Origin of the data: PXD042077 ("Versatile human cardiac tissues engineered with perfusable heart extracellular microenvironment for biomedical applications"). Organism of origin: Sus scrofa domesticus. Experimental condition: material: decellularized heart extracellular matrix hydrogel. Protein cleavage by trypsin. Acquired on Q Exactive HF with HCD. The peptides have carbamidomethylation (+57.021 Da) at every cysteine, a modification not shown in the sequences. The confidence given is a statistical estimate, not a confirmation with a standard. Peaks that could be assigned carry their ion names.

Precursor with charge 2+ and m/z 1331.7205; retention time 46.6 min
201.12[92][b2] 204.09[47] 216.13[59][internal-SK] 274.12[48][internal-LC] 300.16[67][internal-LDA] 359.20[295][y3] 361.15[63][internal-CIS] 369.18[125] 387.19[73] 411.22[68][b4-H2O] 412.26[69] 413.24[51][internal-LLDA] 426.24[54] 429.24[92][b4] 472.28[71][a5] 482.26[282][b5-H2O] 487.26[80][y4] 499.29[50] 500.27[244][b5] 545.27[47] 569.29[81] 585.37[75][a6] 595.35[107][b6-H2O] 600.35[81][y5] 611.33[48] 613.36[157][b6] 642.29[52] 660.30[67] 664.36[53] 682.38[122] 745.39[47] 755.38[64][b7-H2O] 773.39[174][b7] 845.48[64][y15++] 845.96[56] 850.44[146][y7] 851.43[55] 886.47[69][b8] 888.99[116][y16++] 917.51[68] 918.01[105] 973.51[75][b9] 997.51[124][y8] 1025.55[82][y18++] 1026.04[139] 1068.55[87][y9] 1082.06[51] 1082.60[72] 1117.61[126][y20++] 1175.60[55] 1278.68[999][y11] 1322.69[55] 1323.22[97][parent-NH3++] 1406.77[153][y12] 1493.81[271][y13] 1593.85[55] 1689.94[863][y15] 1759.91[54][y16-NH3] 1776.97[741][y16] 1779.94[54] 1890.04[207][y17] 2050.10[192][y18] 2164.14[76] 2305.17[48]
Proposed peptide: SLLDALCISPVSKPLAFSYLQPSR
How sure: 0.99
Intensity explained: 78%
From protein: PDZ and LIM domain 5 (PDLIM5, A0A8D1KNL1)
Position in protein: 303-326
Protein's organism: Sus scrofa
Stretches of unproven order: S1-L2, L3-D4, P10-V11, P14-L15, S18-Y19, P22-R24